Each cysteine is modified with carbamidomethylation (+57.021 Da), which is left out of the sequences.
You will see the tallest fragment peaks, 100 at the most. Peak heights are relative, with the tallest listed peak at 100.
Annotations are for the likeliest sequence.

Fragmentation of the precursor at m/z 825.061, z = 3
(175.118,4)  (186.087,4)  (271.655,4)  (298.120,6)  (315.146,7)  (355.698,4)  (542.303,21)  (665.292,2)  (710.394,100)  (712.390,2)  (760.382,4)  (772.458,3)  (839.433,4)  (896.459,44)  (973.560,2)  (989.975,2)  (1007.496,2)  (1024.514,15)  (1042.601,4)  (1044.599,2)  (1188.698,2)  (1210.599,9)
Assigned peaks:
* 710.394 = y7
* 896.459 = y9
* 542.303 = y5
* 1024.514 = y10
* 1210.599 = y11
* 315.146 = internal WQ
* 271.655 = y5++
* 839.433 = y8
* 175.118 = y1
* 186.087 = internal QG
* 355.698 = y7++
* 1007.496 = y10-NH3
* 665.292 = b6
Peptide: LGMTFDIGNWQWQGEPAPQAAR, 90%
Chemical formula: C111H161N31O32S; Monoisotopic mass: 2472.1645 Da; Intensity explained: 89%; Cleavages seen: 8 of 21; Protein match: Epimerase (kguE, Q88HH8); Residues: 156-177; Taxon: Pseudomonas putida; Precursor neutral mass: 2472.161 Da; Order not fixed by the main ion series: L1-D6, I7-Q11, P16-A17, P18-A21

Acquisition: The sample comes from Pseudomonas putida KT2440. The sample: strain: PaW85 (KT2440 isogenic); material: whole cells; genotype: rluA deletion; medium: M9 glucose + casamino acids; time: mid-log phase. Enzyme: trypsin. The peptides were measured on LTQ Orbitrap XL.